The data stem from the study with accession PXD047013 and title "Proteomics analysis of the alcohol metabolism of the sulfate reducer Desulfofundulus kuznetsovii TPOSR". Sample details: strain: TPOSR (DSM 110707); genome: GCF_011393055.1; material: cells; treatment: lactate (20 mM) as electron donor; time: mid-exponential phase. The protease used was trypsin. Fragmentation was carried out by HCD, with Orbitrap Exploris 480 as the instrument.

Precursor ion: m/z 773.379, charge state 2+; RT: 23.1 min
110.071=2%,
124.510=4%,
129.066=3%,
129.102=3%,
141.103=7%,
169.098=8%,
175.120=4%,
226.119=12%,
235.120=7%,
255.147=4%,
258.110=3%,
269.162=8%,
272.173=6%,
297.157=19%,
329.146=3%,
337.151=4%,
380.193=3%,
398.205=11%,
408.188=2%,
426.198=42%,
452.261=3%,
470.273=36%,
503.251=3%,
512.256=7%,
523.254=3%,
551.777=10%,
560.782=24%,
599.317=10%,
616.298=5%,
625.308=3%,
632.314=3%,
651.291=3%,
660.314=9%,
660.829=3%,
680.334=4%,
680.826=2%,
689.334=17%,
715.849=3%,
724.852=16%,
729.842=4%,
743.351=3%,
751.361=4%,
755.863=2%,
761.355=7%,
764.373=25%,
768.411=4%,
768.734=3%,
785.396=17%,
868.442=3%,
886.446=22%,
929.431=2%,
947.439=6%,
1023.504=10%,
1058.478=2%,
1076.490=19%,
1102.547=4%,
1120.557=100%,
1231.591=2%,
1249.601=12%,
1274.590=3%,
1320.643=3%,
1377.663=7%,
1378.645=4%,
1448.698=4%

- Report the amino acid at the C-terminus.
  Arginine [R].

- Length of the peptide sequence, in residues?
  Peptide length = 14 residues.

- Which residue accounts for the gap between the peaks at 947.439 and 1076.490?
  The residue matching the gap of 129.051 is glutamate (E), residue mass 129.043.

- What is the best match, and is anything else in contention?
  PAGAEPHTWEPTPR 99%

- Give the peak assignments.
  175.12,y1
272.17,y2
470.27,y4
599.32,y5
785.40,y6
886.45,y7
1023.50,y8
512.26,y8++
1120.56,y9
560.78,y9++
1249.60,y10
625.31,y10++
1320.64,y11
660.83,y11++
1377.66,y12
689.33,y12++
1448.70,y13
724.85,y13++
169.10,b2
226.12,b3
297.16,b4
426.20,b5
523.25,b6
660.31,b7
761.36,b8
947.44,b9
1076.49,b10
1274.59,b12
255.15,y2-NH3
452.26,y4-H2O
868.44,y7-H2O
503.25,y8-H2O++
1102.55,y9-H2O
551.78,y9-H2O++
1231.59,y10-H2O
616.30,y10-H2O++
680.33,y12-H2O++
680.83,y12-NH3++
715.85,y13-H2O++
408.19,b5-H2O
743.35,b8-H2O
929.43,b9-H2O
1058.48,b10-H2O
141.10,a2
269.16,a4
398.21,a5
632.31,a7
764.37,parent-H2O++
129.07,AG internal
235.12,PH internal
258.11,GAE internal
329.15,AGAE internal
651.29,PHTWE internal
110.07,immonium H

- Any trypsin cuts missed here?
  Missed cleavages: none.